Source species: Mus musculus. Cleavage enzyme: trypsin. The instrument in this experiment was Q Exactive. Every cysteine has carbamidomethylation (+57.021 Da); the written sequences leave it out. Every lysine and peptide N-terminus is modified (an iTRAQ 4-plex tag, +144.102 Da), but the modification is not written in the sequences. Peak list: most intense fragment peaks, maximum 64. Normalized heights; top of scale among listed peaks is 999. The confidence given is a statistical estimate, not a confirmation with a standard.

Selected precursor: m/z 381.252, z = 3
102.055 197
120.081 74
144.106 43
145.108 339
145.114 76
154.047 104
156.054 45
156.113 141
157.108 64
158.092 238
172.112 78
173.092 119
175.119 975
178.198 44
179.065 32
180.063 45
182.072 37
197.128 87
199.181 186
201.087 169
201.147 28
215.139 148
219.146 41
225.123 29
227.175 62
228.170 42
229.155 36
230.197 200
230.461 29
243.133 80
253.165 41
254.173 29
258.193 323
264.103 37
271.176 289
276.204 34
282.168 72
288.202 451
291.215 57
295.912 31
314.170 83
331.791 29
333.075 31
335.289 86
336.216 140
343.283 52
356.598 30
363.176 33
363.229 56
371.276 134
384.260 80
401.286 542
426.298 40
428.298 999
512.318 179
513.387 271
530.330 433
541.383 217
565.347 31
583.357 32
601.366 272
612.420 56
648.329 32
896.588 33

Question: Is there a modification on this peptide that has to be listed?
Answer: The answer is no.

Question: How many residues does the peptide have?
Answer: Number of residues: 9.

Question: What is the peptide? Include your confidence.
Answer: LLGLAELLR
Estimated confidence: secure, 99%

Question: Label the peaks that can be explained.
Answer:
- 102.055: imm E
- 145.108: whole tag
- 157.108: y1-H2O
- 158.092: y1-NH3
- 173.092: internal AE-CO
- 175.119: y1
- 199.181: internal LL-CO
- 201.087: internal AE
- 201.147: y3 2+
- 215.139: internal EL-CO
- 225.123: internal EL-H2O
- 227.175: internal LL
- 230.197: a1
- 243.133: internal EL
- 258.193: b1
- 271.176: y2-NH3
- 288.202: y2
- 314.170: internal LAE
- 343.283: a2
- 371.276: b2
- 384.260: y3-NH3
- 401.286: y3
- 428.298: b3
- 512.318: y4-H2O
- 513.387: a4
- 530.330: y4
- 541.383: b4
- 583.357: y5-H2O
- 601.366: y5
- 612.420: b5

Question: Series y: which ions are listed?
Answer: y1, y2, y3, y4 and y5.